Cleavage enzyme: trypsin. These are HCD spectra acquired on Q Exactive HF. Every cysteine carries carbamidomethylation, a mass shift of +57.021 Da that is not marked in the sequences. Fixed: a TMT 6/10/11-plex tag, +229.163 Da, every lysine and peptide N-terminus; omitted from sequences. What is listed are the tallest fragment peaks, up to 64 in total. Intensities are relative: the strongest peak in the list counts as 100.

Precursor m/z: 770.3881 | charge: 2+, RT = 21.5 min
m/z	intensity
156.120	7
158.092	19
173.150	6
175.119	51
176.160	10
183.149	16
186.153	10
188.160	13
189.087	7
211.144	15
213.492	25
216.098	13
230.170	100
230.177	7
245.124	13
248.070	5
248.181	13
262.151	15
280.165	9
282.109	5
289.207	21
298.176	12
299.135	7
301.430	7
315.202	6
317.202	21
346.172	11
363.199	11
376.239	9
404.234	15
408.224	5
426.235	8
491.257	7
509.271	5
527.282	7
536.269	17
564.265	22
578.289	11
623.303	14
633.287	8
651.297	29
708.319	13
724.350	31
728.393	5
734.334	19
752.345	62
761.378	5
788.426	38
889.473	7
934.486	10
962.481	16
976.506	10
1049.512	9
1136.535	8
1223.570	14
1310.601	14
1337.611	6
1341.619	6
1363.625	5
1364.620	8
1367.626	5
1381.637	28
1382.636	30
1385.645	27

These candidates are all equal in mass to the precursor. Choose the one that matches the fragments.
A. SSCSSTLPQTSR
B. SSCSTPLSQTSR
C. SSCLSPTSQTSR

SSCSTPLSQTSR, labeled B. Matched b and y ion counts: 13 for A, 17 for B and 13 for C.

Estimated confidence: 0.99
Peak identities:
- 158.09: y1-NH3
- 175.12: y1
- 183.15: internal PL-CO
- 189.09: internal ST
- 211.14: internal PL
- 216.10: internal SQ
- 230.17: intact tag
- 245.12: y2-NH3
- 248.07: internal SC
- 262.15: y2
- 280.17: internal PLS-H2O
- 289.21: a1
- 298.18: internal PLS
- 317.20: b1
- 346.17: y3-NH3
- 363.20: y3
- 376.24: a2
- 404.23: b2
- 426.24: internal PLSQ
- 491.26: y4
- 527.28: internal PLSQT
- 536.27: a3
- 564.27: b3
- 578.29: y5
- 623.30: a4
- 633.29: b4-H2O
- 651.30: b4
- 724.35: a5
- 734.33: b5-H2O
- 752.35: b5
- 761.38: precursor-H2O^2
- 788.43: y7
- 889.47: y8
- 934.49: a7
- 962.48: b7
- 976.51: y9
- 1049.51: b8
- 1136.54: y10
- 1223.57: y11